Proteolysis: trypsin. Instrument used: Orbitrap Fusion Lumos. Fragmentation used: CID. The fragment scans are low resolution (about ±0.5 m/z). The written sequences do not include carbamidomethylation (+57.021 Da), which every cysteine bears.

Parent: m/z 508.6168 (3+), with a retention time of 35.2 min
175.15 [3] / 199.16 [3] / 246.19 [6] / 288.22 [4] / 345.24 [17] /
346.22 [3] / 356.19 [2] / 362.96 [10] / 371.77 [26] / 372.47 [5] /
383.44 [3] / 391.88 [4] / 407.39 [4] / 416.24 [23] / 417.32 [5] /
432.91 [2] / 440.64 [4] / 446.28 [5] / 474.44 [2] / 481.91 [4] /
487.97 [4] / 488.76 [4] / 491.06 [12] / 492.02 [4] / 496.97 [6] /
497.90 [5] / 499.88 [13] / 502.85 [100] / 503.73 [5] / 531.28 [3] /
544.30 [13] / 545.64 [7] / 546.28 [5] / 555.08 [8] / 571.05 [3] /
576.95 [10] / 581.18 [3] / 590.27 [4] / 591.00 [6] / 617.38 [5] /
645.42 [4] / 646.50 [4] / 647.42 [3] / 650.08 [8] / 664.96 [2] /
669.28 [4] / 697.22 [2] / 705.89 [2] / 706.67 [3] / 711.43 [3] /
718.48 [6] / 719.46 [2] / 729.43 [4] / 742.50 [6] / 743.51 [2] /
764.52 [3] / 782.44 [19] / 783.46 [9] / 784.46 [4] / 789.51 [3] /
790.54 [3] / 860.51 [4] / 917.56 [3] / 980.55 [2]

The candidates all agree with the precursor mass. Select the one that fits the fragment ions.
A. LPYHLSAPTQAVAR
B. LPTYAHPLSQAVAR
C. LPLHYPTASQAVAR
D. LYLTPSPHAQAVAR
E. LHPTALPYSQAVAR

(A)

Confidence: almost certain
Assigned peaks: y_1 = 175.15, y_2 = 246.19, y_3 = 345.24, y_7-H2O++ = 362.96, y_7++ = 371.77, y_8++ = 407.39, y_4 = 416.24, y_4 isotope = 417.32, b_9++ = 491.06, p-H2O+++ = 502.85, y_5 = 544.30, y_6 = 645.42, y_13++ = 705.89, b_6 = 711.43, y_7 = 742.50, y_7 isotope = 743.51, b_7 = 782.44, b_7 isotope = 783.46, b_9 = 980.55